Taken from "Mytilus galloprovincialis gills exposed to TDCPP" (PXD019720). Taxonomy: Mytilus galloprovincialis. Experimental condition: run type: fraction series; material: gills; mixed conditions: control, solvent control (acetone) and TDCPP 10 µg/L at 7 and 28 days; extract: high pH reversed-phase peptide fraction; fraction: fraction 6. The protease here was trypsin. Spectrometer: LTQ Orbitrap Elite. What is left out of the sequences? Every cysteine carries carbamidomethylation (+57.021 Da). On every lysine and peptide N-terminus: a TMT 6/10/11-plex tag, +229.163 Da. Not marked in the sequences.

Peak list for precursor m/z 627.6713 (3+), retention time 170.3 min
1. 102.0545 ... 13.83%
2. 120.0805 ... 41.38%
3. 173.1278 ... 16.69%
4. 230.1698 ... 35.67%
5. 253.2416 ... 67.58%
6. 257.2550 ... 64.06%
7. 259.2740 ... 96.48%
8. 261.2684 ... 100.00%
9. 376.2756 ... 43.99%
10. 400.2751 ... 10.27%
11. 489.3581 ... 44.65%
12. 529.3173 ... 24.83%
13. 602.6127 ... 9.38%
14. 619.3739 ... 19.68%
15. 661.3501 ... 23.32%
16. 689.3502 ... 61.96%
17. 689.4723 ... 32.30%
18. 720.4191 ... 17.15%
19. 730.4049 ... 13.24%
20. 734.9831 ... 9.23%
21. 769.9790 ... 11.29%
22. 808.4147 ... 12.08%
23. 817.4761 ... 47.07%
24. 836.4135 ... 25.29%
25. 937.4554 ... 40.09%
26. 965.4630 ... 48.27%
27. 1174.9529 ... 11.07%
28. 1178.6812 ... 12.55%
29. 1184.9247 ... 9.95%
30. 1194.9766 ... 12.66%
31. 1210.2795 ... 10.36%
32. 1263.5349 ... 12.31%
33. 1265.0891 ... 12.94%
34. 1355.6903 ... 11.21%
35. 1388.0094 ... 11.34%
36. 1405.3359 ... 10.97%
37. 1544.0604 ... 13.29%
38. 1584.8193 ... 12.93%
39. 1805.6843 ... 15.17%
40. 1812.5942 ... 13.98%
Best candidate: GLECFEVPTGWK
Reliability: 99%
Modifications: only the fixed ones
Molecular formula: C81[13C]8H135N17[15N]2O23S
Precursor mass error: +0.7 ppm
Intensity explained: 38%
From protein: phosphoglucomutase (alpha-D-glucose-1,6-bisphosphate-dependent) (MGAL_10B086985, A0A8B6GQR1)
Position in protein: 304-315
Observed mass: 1879.992 Da
Assignments:
mz,ion
102.0545,immonium E
120.0805,immonium F
230.1698,tag ion
376.2756,y1
400.2751,b2
529.3173,b3
619.3739,y3
661.3501,a4
689.3502,b4
720.4191,y4
817.4761,y5
836.4135,b5
965.4630,b6